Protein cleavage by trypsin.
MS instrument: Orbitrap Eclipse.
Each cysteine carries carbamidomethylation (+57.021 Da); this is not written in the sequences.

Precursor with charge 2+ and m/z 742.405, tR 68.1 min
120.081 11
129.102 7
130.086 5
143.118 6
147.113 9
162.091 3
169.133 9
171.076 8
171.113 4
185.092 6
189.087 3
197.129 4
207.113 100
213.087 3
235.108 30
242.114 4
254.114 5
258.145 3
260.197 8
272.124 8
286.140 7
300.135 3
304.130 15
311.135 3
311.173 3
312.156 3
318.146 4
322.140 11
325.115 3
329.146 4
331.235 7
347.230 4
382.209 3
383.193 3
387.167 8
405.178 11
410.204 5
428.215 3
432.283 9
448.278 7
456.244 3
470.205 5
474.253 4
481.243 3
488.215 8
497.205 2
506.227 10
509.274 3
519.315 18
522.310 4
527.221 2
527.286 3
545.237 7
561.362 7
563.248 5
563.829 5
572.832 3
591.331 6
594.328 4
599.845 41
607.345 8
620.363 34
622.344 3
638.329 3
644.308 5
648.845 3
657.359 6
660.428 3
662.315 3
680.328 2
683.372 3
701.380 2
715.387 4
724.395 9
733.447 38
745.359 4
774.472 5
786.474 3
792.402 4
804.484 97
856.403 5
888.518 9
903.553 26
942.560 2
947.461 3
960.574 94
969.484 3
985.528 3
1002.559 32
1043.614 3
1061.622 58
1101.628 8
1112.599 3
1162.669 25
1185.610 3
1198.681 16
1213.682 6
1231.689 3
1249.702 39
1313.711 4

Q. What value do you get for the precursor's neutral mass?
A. Multiplying (m/z − 1.00728) by 2 gives a neutral mass of 1482.795 Da.

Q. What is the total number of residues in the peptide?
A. The peptide is 15 residues long.

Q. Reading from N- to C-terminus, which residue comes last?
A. It is lysine (K).

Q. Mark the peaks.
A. 147.113 (y1), 260.197 (y2), 331.235 (y3), 432.283 (y4), 519.315 (y5), 620.363 (y6), 733.447 (y7), 804.484 (y8), 903.553 (y9), 960.574 (y10), 1061.622 (y11), 1162.669 (y12), 1249.702 (y13), 235.108 (b2), 322.140 (b3), 680.328 (b7), 129.102 (y1-H2O), 130.086 (y1-NH3), 786.474 (y8-H2O), 942.560 (y10-H2O), 1043.614 (y11-H2O), 522.310 (y11-H2O 2+), 572.832 (y12-H2O 2+), 1231.689 (y13-H2O), 304.130 (b3-H2O), 405.178 (b4-H2O), 506.227 (b5-H2O), 563.248 (b6-H2O), 662.315 (b7-H2O), 207.113 (a2), 143.118 (int VA-CO), 171.076 (int ST-H2O), 171.113 (int VA), 189.087 (int ST), 258.145 (int TGV), 120.081 (immonium F)

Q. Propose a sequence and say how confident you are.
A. SFSTTGVALTSTALK
Match probability: 0.99
Not ruled out: none in contention

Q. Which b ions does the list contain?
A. b2, b3 and b7.

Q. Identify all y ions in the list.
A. y1, y2, y3, y4, y5, y6, y7, y8, y9, y10, y11, y12 and y13.